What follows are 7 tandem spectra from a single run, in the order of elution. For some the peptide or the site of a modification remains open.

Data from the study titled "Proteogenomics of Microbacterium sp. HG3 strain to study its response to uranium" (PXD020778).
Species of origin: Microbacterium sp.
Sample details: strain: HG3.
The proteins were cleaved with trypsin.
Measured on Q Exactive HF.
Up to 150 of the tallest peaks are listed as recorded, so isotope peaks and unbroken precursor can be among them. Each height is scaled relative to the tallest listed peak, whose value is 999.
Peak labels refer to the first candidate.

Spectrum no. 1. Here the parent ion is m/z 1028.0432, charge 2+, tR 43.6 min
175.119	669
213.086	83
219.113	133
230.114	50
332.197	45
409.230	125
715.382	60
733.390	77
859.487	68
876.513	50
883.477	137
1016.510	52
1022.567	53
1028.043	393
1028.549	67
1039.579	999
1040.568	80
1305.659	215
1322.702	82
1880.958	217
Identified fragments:
  1039.58 y8
  175.12 y1
  1028.04 precursor(2+)
  1880.96 b17
  1305.66 y11-17
  883.48 b9-18
  219.11 b2
  409.23 y3
  1322.70 y11
  733.39 b7
  859.49 y7-17
  1028.55 precursor(2+) iso1
  715.38 b7-18
  1016.51 b10
  230.11 int. TQ
  876.51 y7
  332.20 b3
ID: FAITQTAPADYPTIRPHR (confidence 90%)
Precursor mass error: +1.0 ppm

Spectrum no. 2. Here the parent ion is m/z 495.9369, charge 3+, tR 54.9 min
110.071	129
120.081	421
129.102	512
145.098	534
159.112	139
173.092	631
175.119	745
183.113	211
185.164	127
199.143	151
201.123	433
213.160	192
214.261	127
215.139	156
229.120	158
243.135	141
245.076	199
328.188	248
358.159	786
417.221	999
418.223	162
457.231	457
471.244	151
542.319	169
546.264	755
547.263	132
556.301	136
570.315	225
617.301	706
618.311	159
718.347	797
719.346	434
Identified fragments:
  417.22 y4
  718.35 y7
  358.16 b3
  546.26 y5
  175.12 y1
  617.30 y6
  173.09 int. TA
  145.10 int. TA-28
  457.23 int. EDIV
  719.35 y7 iso1
  201.12 int. VT
  328.19 int. DIV
  570.32 b5
  183.11 int. VT-18
  245.08 int. ED
  213.16 int. IV
  542.32 a5
  418.22 y4 iso1
  229.12 int. DI
  215.14 a2
  199.14 int. VV
  471.24 b4
  243.14 b2
  547.26 y5 iso1
  185.16 int. IV-28
ID: IEDIVVVTAEGGQR (confidence 99%)
Precursor mass error: +3.6 ppm

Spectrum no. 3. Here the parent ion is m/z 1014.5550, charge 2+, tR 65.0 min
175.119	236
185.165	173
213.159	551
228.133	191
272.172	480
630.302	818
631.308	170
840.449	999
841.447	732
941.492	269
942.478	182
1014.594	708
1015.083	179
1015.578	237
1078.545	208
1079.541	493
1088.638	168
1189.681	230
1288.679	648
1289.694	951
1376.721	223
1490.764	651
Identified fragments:
  630.30 y5
  1288.68 y11
  213.16 b2
  272.17 y2
  941.49 y8
  175.12 y1
  1078.55 y9
  228.13 int. LN
  185.17 a2
  631.31 y5 iso1
ID: LVLNVNSPIHTPLPC[Carbamidomethyl]TPR (confidence 90%)
Precursor mass error: -1.6 ppm

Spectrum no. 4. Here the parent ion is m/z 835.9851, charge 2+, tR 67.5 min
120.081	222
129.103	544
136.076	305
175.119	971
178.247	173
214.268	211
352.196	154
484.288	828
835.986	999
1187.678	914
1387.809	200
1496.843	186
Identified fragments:
  835.99 precursor(2+)
  175.12 y1
  1187.68 y10
  484.29 b4
  120.08 imm F
  1496.84 b13
ID: LVRDPQLSIVVFER (confidence 60%)

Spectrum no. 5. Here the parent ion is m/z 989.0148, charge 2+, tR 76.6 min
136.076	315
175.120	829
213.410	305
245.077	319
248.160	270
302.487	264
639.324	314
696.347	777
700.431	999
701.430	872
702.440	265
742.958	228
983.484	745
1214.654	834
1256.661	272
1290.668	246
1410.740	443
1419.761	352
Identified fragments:
  175.12 y1
  696.35 y6
  983.48 y8
  1410.74 y12
  639.32 y5
ID: LGLGPESNLLTWGPEHTR (confidence 90%)
Precursor mass error: +1.8 ppm

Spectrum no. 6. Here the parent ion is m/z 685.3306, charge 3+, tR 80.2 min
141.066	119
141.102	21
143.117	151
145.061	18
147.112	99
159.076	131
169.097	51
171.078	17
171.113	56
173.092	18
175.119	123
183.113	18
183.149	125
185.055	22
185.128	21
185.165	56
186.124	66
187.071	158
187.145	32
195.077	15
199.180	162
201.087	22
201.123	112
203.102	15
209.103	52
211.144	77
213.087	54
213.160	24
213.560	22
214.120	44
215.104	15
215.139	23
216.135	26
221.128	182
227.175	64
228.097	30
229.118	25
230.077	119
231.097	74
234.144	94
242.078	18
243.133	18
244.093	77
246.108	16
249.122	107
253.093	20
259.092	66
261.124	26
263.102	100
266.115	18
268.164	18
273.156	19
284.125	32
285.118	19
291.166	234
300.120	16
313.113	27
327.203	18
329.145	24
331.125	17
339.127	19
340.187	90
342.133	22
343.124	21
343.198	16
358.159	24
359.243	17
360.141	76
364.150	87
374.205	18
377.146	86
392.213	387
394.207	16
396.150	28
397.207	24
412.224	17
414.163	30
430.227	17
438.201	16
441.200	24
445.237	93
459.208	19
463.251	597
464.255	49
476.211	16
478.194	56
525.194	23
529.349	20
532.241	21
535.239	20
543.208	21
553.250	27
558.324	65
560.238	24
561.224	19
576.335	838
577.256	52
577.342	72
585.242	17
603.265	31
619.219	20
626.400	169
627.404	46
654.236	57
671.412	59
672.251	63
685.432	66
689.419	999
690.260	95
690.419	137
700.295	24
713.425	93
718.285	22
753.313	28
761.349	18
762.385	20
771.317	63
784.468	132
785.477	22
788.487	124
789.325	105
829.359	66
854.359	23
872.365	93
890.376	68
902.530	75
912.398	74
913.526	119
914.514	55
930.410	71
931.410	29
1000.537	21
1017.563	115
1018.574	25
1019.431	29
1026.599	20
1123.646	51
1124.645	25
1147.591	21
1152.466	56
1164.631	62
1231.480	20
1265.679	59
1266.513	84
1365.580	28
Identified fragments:
  689.42 y7
  576.34 y6
  463.25 y5
  392.21 y4
  291.17 y3
  221.13 int. TF-28
  199.18 int. II-28
  187.07 b2
  690.42 y7 iso1
  159.08 a2
  788.49 y8
  230.08 int. DN
  1017.56 y10
  201.12 int. VT
  249.12 int. TF
  789.33 b8
  263.10 int. FD
  147.11 y1
  690.26 b7
  234.14 y2
  872.37 b9-18
  445.24 y5-18
  364.15 int. TFD
  377.15 int. FDN
  1266.51 b12
  244.09 b3
  360.14 int. TEE
  902.53 y9
  231.10 int. TE
  577.34 y6 iso1
  890.38 b9
  259.09 int. EE
  186.12 int. NV-28
  558.32 y6-18
  227.18 int. II
  672.25 b7-18
  771.32 b8-18
  1164.63 y11
  1265.68 y12
  671.41 y7-18
  185.17 int. VI-28
  478.19 int. TFDN
  1152.47 b11
  213.09 int. TE-18
  464.26 y5 iso1
  214.12 int. NV
  414.16 b5-18
  228.10 int. GST-18
  1019.43 b10-18
  1365.58 b13
  313.11 b4-18
  216.14 y2-18
  1018.57 y10 iso1
  229.12 int. EV
  358.16 int. EEV
  329.15 int. DNV
  213.16 int. VI
  1000.54 y10-17
  185.13 int. IA
  1147.59 y11-17
  543.21 b6-18
  459.21 int. TEEV
  273.16 y3-18
  374.21 y4-18
  173.09 int. AT
  327.20 int. NVI
  145.06 int. GS
  183.11 int. VT-18
  331.13 b4
  343.20 int. IATG
  476.21 int. FDNV
  246.11 int. GST
  203.10 int. TE-28
ID: ADGSTEEVTFDNVIIATGSK (confidence 90%)
Precursor mass error: -7.4 ppm

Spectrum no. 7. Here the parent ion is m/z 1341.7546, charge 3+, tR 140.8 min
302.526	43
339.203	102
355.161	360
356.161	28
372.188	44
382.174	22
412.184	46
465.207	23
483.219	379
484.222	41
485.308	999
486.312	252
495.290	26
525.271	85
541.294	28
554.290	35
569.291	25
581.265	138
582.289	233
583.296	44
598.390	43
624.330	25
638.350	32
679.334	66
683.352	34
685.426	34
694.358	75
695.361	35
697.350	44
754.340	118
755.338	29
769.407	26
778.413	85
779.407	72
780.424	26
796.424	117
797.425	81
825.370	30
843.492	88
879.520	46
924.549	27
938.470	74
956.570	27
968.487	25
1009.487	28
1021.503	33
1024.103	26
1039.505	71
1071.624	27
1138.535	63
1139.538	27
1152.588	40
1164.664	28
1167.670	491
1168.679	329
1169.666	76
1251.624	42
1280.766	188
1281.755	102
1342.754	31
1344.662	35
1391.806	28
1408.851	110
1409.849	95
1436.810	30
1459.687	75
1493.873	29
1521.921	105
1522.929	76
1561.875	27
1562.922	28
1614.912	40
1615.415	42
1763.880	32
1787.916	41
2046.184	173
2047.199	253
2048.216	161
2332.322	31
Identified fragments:
  485.31 y4
  1167.67 y11
  483.22 int. PEQQ
  355.16 int. PEQ
  1168.68 y11 iso1
  2047.20 y19 iso1
  486.31 y4 iso1
  582.29 int. PEQQV
  1280.77 y12
  2046.18 y19
  2048.22 y19 iso2
  796.42 b7
  1408.85 y13
  1521.92 y14
  339.20 int. IPQ
  1409.85 y13 iso1
  843.49 y8
  778.41 b7-18
  797.43 b7 iso1
  1522.93 y14 iso1
  1039.51 b10
  679.33 b6-18
  412.18 int. PEAN
  697.35 b6
  583.30 int. PEQQV iso1
  598.39 y5
  484.22 int. PEQQ iso1
  1152.59 b11
  685.43 y6
  1021.50 b10-18
  638.35 int. PEANII
  541.29 a5
  356.16 int. PEQ iso1
  1391.81 y13-17
  1071.62 y20-17(2+)
  956.57 y9
  569.29 b5
ID: LTPEQQVGDALAELGGLATLPEANIIKLPNISASIPQLK (confidence 90%)
Precursor mass error: +2.9 ppm